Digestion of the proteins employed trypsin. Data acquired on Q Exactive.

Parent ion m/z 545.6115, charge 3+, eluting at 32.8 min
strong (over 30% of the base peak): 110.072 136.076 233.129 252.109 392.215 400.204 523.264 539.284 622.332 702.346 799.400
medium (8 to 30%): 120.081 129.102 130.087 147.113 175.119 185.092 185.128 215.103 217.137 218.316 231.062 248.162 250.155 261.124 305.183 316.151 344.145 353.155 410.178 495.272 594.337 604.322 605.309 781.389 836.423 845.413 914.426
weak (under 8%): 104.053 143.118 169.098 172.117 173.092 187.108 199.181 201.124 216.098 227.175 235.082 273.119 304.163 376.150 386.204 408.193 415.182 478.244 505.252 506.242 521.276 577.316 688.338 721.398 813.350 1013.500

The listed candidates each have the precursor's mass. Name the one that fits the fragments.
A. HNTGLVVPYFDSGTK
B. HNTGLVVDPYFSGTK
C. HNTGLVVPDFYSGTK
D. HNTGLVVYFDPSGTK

Pick B, HNTGLVVDPYFSGTK. Match counts for b and y ions: 12 for A, 17 for B, 13 for C and 12 for D.

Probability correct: 0.99
Peak identities: [(110.072, "imm. H"), (120.081, "imm. F"), (129.102, "y1-H2O"), (130.087, "y1-NH3"), (136.076, "imm. Y"), (147.113, "y1"), (187.108, "internal VD-CO"), (215.103, "internal VD"), (216.098, "internal NT"), (233.129, "internal PY-CO"), (235.082, "b2-NH3"), (248.162, "y2"), (252.109, "b2"), (261.124, "internal PY"), (273.119, "internal NTG"), (305.183, "y3"), (353.155, "b3"), (376.150, "internal DPY"), (386.204, "internal NTGL"), (392.215, "y4"), (400.204, "y7^2"), (408.193, "internal PYF"), (410.178, "b4"), (495.272, "a5"), (505.252, "b5-H2O"), (506.242, "b5-NH3"), (521.276, "y5-H2O"), (523.264, "b5"), (539.284, "y5"), (594.337, "a6"), (604.322, "b6-H2O"), (605.309, "b6-NH3"), (622.332, "b6"), (702.346, "y6"), (721.398, "b7"), (781.389, "y7-H2O"), (799.400, "y7"), (836.423, "b8"), (914.426, "y8"), (1013.500, "y9")]